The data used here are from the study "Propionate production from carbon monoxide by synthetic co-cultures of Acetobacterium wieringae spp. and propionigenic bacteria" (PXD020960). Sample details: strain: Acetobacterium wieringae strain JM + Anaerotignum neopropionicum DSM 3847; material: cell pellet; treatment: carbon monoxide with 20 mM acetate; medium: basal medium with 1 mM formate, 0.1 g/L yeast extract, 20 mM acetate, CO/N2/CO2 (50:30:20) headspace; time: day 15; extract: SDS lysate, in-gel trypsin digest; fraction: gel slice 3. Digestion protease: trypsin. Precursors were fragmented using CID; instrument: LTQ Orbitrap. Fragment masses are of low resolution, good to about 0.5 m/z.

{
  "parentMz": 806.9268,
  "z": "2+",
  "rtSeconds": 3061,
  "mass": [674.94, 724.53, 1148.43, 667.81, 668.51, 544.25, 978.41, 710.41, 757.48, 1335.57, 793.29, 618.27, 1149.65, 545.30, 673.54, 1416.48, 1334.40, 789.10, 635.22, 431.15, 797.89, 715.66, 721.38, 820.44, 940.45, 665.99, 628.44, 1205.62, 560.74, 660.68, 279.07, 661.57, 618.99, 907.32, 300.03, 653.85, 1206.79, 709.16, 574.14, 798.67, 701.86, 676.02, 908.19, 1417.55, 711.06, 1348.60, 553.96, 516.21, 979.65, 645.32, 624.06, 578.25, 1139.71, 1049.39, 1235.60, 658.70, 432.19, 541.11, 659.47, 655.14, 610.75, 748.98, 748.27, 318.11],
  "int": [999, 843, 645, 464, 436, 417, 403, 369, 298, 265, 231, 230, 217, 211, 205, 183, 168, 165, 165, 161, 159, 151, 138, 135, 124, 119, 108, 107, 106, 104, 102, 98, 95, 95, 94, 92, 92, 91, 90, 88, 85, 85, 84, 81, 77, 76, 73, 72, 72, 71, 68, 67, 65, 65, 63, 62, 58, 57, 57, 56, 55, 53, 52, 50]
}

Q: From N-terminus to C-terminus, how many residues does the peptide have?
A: It has 15 residues.

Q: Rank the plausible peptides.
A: VPPEHIFSAGIGELF 99%

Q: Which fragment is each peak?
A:
279.07	y2
578.25	y5
635.22	y6
645.32	a6
655.14	b6-H2O
667.81	b13(2+)
724.53	b14(2+)
748.27	y14-H2O(2+)
757.48	y14(2+)
793.29	y8
797.89	prec-H2O(2+)
820.44	b7
907.32	b8
940.45	y9
978.41	b9
1148.43	b11
1205.62	b12
1206.79	b12 13C
1334.40	b13
1416.48	y13
1417.55	y13 13C